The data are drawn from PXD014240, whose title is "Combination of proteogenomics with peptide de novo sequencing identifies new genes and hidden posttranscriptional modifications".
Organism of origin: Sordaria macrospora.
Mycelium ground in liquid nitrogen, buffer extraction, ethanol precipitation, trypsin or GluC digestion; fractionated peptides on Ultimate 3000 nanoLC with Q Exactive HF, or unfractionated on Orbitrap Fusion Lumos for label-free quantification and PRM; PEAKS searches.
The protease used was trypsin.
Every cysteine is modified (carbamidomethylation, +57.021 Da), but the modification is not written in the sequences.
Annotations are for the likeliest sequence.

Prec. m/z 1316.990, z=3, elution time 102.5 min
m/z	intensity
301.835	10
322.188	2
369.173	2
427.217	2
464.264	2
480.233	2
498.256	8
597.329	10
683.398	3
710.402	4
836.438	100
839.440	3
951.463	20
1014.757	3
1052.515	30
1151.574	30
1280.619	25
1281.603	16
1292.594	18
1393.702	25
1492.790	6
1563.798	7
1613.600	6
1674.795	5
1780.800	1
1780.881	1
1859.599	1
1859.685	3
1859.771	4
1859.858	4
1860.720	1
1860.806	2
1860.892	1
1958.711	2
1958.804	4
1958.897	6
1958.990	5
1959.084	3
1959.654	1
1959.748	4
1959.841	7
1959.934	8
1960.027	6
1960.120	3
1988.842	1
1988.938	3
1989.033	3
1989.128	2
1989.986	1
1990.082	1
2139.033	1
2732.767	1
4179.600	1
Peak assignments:
y2+ 322.188
y4+ 464.264
y8+ 836.438
y9+ 951.463
y10+ 1052.515
y11+ 1151.574
y12+ 1280.619
y13+ 1393.702
y14+ 1492.790
y15+ 1563.798
b11+ 1292.594
b15+ 1674.795
b17+ 1860.892
b18+ 1959.934
int PISE 427.217
int PISEA 498.256
Ranking:
1. VLSYQEAEDRTPGLDGEVPISEAVLEVTDPGAFAAFR	probable, 90%
Mods: none
Molecular formula: C175H270N44O60
Explained intensity: 69%
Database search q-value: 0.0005
Species: Sordaria macrospora
Residues the ladder does not order: V1-T11, P12-D15, G16-E17, P19-E22, P30-F33, F36-R37